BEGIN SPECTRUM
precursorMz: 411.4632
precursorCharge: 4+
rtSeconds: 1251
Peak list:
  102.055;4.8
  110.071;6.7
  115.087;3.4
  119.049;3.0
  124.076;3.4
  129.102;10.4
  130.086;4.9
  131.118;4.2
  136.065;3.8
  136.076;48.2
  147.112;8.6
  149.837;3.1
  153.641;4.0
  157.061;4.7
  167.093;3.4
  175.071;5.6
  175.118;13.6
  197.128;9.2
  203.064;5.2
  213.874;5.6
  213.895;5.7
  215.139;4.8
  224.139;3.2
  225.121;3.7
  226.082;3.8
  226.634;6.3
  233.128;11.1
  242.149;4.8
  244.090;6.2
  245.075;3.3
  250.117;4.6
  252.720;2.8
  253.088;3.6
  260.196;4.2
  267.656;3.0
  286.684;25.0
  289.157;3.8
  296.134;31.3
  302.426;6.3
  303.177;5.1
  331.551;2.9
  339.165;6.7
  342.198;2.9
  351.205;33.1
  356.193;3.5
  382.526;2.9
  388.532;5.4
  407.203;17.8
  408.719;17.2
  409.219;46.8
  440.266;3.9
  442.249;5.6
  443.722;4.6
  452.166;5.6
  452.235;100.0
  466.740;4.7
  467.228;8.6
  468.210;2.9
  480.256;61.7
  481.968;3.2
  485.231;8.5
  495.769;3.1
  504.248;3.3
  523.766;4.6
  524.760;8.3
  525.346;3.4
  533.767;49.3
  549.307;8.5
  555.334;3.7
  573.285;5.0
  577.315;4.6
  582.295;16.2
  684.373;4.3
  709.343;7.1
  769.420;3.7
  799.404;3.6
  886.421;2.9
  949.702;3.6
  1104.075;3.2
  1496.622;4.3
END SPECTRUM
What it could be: {"TH[Carbamidomethyl]LAPYSDELRQR": 0.45, "[Carbamidomethyl]-THLAPYSDELRQR": 0.30}
Localization is not certain.
Neutral mass: 1641.824 Da
Labelled peaks, assuming the first: 175.12 -> y1, 303.18 -> y2, 286.68 -> y4^2+, 351.21 -> y5^2+, 408.72 -> y6^2+, 452.24 -> y7^2+, 533.77 -> y8^2+, 582.30 -> y9^2+, 388.53 -> y9^3+, 296.13 -> b2, 409.22 -> b3, 480.26 -> b4, 289.16 -> b5^2+, 442.25 -> y3-NH3, 555.33 -> y4-NH3, 684.37 -> y5-NH3, 342.20 -> y5-H2O^2+, 799.40 -> y6-NH3, 443.72 -> y7-NH3^2+, 524.76 -> y8-H2O^2+, 573.29 -> y9-H2O^2+, 407.20 -> precursor-NH3^4+, 175.07 -> SD-CO internal, 203.06 -> SD internal, 245.08 -> DE internal, 102.06 -> imm(E), 110.07 -> imm(H), 136.08 -> imm(Y)

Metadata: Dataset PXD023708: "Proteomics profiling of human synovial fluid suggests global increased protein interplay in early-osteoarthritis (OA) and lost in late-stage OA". The sample was obtained from Homo sapiens. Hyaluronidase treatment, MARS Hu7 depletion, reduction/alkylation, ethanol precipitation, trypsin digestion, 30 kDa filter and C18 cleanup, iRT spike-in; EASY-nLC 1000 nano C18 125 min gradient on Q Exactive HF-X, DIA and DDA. Protease: trypsin. Instrument: Q Exactive HF-X (fragmentation by HCD).